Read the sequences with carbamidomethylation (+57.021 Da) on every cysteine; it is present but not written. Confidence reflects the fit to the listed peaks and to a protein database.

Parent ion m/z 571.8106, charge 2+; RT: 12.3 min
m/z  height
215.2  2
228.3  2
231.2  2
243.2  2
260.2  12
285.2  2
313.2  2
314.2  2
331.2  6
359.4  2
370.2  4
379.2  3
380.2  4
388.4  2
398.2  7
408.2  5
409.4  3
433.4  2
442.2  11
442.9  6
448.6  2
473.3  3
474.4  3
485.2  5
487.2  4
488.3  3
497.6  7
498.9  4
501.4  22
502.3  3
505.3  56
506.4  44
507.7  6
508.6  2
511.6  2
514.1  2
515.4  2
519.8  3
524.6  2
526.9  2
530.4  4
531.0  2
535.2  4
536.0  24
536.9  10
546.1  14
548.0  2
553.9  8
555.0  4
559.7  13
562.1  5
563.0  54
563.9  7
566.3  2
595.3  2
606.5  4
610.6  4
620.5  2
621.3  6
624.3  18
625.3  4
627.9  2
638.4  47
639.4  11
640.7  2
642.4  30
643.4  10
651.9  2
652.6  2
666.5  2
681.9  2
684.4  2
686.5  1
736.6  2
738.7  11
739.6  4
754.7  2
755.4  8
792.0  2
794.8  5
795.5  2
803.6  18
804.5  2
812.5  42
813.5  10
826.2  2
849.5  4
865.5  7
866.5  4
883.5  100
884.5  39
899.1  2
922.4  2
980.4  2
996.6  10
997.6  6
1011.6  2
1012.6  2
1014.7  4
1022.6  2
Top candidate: MKAGIHPNFK
Confidence in the match: 99%
Mods: none | Chemical formula: C52H83N15O12S | Theoretical neutral mass: 1141.6066 Da | Error: +0.0 ppm | Matched intensity: 62% | Backbone bonds with an ion: 8 of 9 | From protein: Large ribosomal subunit protein bL31 (rpmE, Q03223) | Residues: 1-10 | Protein's organism: Bacillus subtilis | Observed mass: 1141.607 Da
Ions assigned: 243.2 is b2-NH3, 260.2 is b2, 331.2 is b3, 370.2 is b4-H2O, 408.2 is y3, 442.2 is y8++, 473.3 is a5, 501.4 is b5, 502.3 is b5 13C, 505.3 is y4, 563.0 is prec-H2O++, 621.3 is b6-NH3, 624.3 is y5-H2O, 638.4 is b6, 639.4 is b6 13C, 642.4 is y5, 643.4 is y5 13C, 755.4 is y6, 812.5 is y7, 813.5 is y7 13C, 849.5 is b8, 865.5 is y8-H2O, 883.5 is y8, 884.5 is y8 13C, 996.6 is b9, 997.6 is b9 13C

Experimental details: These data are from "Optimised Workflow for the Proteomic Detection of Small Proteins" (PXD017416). The sample analysed here came from Bacillus subtilis subsp. subtilis str. 168. Sample details: strain: 168 trp+; material: cells (intracellular proteins); extract: Arg-C digest; method: LTQ Orbitrap Elite, CID. The experiment used CID for fragmentation. Low-resolution MS/MS; allow 0.5 m/z on fragment masses.